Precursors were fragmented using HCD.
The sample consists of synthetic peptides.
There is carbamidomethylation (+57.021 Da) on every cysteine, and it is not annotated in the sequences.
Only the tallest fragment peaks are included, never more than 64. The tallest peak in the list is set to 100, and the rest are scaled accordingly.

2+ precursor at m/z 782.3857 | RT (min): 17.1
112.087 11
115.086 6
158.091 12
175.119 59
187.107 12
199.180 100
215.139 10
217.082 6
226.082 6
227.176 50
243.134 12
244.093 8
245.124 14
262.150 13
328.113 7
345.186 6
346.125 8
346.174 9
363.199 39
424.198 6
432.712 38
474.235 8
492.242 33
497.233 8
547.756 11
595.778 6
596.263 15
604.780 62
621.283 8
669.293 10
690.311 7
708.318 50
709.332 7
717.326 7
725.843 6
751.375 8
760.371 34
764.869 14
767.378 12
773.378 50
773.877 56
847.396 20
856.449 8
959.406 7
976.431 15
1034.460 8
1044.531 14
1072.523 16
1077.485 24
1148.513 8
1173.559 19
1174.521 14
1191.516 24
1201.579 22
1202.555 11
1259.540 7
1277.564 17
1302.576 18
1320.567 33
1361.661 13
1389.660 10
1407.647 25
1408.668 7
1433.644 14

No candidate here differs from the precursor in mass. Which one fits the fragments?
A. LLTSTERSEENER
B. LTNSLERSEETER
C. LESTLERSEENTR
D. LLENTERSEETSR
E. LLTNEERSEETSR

(D)
Matched b and y ions: 5 for A, 4 for B, 4 for C, 17 for D and 15 for E.

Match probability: 99%
Peak assignments: 112.09 immonium R-NH3; 158.09 y(1)-NH3; 175.12 y(1); 199.18 a(2); 215.14 internal LE-CO; 217.08 internal SE; 226.08 internal EN-H2O; 227.18 b(2); 243.13 internal LE; 244.09 internal EN; 245.12 y(2)-NH3; 262.15 y(2); 328.11 internal SEE-H2O; 345.19 y(3)-H2O; 346.13 internal SEE; 346.17 y(3)-NH3; 363.20 y(3); 424.20 y(7)-NH3++; 432.71 y(7)++; 474.24 y(4)-H2O; 492.24 y(4); 497.23 y(8)++; 547.76 y(9)++; 595.78 y(10)-H2O++; 596.26 y(10)-NH3++; 604.78 y(10)++; 621.28 y(5); 669.29 y(11)++; 690.31 y(6)-H2O; 708.32 y(6); 717.33 y(12)-NH3++; 725.84 y(12)++; 773.38 prec-H2O++; 773.88 prec-NH3++; 847.40 y(7)-NH3; 856.45 b(7); 976.43 y(8)-NH3; 1044.53 a(9); 1072.52 b(9); 1077.49 y(9)-NH3; 1191.52 y(10)-NH3; 1201.58 b(10); 1320.57 y(11)-NH3; 1361.66 a(12); 1389.66 b(12); 1433.64 y(12)-NH3